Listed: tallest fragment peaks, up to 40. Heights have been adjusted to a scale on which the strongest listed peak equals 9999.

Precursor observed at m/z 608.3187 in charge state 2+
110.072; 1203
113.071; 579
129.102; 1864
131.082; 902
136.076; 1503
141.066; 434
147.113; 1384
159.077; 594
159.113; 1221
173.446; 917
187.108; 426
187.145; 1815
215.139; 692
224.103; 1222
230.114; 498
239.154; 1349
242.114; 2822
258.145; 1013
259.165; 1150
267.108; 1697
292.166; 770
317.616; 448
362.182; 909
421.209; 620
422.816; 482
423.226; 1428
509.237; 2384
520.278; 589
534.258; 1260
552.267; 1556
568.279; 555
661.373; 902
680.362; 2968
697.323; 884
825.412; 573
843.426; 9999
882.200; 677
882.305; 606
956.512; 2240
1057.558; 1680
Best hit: GTTIYKEFEK
Confidence in the match: 0.99
Next best: none
Modified residues: none
Precursor mass error: +3.7 ppm
Share of listed intensity explained: 68%
Bond coverage: 7 of 9
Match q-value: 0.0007
Protein's organism: Homo sapiens
Precursor neutral mass: 1214.623 Da
Ions assigned:
* 147.113 = y1
* 423.226 = y3
* 552.267 = y4
* 680.362 = y5
* 843.426 = y6
* 956.512 = y7
* 1057.558 = y8
* 159.077 = b2
* 129.102 = y1-H2O
* 258.145 = y2-H2O
* 534.258 = y4-H2O
* 825.412 = y6-H2O
* 520.278 = y8-H2O++
* 141.066 = b2-H2O
* 242.114 = b3-H2O
* 131.082 = a2
* 187.145 = internal TI-CO
* 215.139 = internal TI
* 292.166 = internal YK
* 421.209 = internal YKE
* 568.279 = internal YKEF
* 136.076 = immonium Y

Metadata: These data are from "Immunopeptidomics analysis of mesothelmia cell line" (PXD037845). Sample origin: Homo sapiens. The peptides were measured without protease digestion. The spectra were recorded on Orbitrap Fusion.